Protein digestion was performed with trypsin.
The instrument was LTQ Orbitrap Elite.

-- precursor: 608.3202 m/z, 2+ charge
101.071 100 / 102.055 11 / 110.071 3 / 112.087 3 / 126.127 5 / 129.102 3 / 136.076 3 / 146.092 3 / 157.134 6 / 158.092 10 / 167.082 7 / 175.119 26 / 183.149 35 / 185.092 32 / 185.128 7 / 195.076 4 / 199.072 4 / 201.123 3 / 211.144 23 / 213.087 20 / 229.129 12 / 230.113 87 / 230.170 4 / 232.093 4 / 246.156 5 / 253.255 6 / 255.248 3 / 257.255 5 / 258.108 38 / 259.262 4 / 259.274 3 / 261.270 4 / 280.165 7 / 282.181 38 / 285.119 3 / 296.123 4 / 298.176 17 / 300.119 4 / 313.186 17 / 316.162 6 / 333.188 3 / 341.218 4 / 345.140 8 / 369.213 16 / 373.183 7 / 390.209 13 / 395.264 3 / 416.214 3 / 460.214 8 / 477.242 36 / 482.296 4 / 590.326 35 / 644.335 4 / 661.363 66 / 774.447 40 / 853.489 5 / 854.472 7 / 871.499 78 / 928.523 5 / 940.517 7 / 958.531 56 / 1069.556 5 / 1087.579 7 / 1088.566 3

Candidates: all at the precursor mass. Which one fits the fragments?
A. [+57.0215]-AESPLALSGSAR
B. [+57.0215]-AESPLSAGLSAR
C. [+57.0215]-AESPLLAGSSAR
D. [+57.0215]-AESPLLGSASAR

[+57.0215]-AESPLALSGSAR, listed as A. The b and y ions that match come to 13 for A, 10 for B, 11 for C and 10 for D.

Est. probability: 0.85
Ion assignments: 175.119 y1, 246.156 y2, 333.188 y3, 390.209 y4, 477.242 y5, 590.326 y6, 661.363 y7, 774.447 y8, 871.499 y9, 958.531 y10, 1087.579 y11, 258.108 b2, 345.140 b3, 158.092 y1-17, 229.129 y2-17, 316.162 y3-17, 373.183 y4-17, 460.214 y5-17, 644.335 y7-17, 853.489 y9-18, 854.472 y9-17, 940.517 y10-18, 1069.556 y11-18, 101.071 a1, 230.113 a2, 157.134 int LA-28, 167.082 int SP-18, 183.149 int PL-28, 185.092 int SP, 185.128 int LA, 201.123 int LS, 211.144 int PL, 232.093 int SGS, 280.165 int SPL-18, 282.181 int PLA, 298.176 int SPL, 369.213 int SPLA, 395.264 int PLAL, 482.296 int PLALS, 102.055 immonium E, 112.087 immonium R-17